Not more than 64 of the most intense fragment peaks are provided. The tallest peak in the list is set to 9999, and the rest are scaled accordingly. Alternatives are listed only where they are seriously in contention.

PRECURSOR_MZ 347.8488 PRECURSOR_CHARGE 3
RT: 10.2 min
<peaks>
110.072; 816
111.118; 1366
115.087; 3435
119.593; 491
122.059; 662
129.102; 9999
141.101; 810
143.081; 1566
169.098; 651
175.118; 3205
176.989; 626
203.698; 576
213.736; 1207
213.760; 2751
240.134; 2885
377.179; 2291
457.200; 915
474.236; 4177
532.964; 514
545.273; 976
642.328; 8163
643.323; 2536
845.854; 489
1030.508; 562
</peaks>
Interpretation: AAEKPAPSDR [0.99]
Modified residues: none; Molecular formula: C43H72N14O16; Mass error: -0.5 ppm; Explained intensity: 55%; Bond coverage: 6 of 9; Source protein: Malate synthase G (glcB, P9WK17); Organism: Mycobacterium tuberculosis; Stretches of unproven order: E3-K4, S8-D9
Assignments:
- a2+, 115.09
- b2+, 143.08
- int(PA), 169.10
- y1+, 175.12
- b5-H2O++, 240.13
- y3+, 377.18
- y4-NH3+, 457.20
- y4+, 474.24
- y5+, 545.27
- y6+, 642.33

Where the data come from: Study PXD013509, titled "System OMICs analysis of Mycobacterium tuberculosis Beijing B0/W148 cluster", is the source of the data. Sample from Mycobacterium tuberculosis. Proteogenomic and multi-omics characterisation of Mycobacterium tuberculosis strain RUS_B0, a representative of the Beijing B0/W148 cluster, compared with reference strain H37Rv. Label-free proteomics of cultured cells was combined with genome and RNA-seq data to find expression differences, correct gene start sites and identify new genes; the H37Rv proteome came from a separate dataset. Recorded for this sample: material: cells; medium: Middlebrook 7H9 with OADC; extract: whole-cell lysate, in-gel trypsin digest. The digestion used trypsin. Measurements were performed with Q Exactive as the instrument.